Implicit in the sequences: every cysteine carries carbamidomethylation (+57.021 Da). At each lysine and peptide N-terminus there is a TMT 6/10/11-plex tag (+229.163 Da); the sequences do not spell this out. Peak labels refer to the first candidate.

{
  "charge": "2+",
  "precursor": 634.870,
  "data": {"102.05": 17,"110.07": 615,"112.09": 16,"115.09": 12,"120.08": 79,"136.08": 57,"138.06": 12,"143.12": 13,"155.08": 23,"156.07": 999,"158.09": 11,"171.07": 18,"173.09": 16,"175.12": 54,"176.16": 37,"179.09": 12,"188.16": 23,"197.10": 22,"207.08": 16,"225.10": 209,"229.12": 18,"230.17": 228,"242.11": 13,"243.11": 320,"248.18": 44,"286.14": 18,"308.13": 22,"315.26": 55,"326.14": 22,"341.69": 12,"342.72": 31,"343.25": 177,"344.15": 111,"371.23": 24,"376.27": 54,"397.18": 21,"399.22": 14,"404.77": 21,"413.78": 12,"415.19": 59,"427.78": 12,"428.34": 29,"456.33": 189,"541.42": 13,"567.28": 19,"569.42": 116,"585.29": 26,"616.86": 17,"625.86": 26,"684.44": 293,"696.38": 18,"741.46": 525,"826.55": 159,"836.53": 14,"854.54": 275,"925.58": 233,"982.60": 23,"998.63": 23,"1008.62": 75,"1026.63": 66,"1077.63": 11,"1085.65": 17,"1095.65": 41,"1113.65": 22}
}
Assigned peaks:
156.07,y1 +H
243.11,y2 +S
344.15,y3 +T
415.19,y4 +A
585.29,y6 +GI
343.25,b1 +L
456.33,b2 +L
569.42,b3 +L
684.44,b4 +D
741.46,b5 +G
854.54,b6 +I
925.58,b7 +A
1026.63,b8 +T
1113.65,b9 +S
138.06,y1-18
225.10,y2-18
326.14,y3-18
397.18,y4-18
567.28,y6-18
836.53,b6-18
1008.62,b8-18
1095.65,b9-18
315.26,a1
428.34,a2
541.42,a3
826.55,a6
998.63,a8
625.86,p-18^2
155.08,internal-AT-18
173.09,internal-AT
229.12,internal-LD
286.14,internal-LDG
399.22,internal-LLDG
110.07,immonium H
230.17,whole tag
Peptide call: LLLDGIATSH
Estimated confidence: 0.99
Mods: only the fixed ones; Elemental formula: C54[13C]4H98N13[15N]O17; Calculated mass: 1267.7339 Da; From protein: Endophilin-B1 (NEMVEDRAFT_v1g169360, A7SDK8); Protein's organism: Nematostella vectensis; Observed mass: 1267.725 Da; Order not fixed by the main ion series: none

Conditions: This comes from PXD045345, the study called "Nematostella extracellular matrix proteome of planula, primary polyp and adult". The specimen is from Nematostella vectensis. Sample conditions: material: decellularized mesoglea (extracellular matrix). The digestion used trypsin. Tandem mass spectra were obtained on Q Exactive.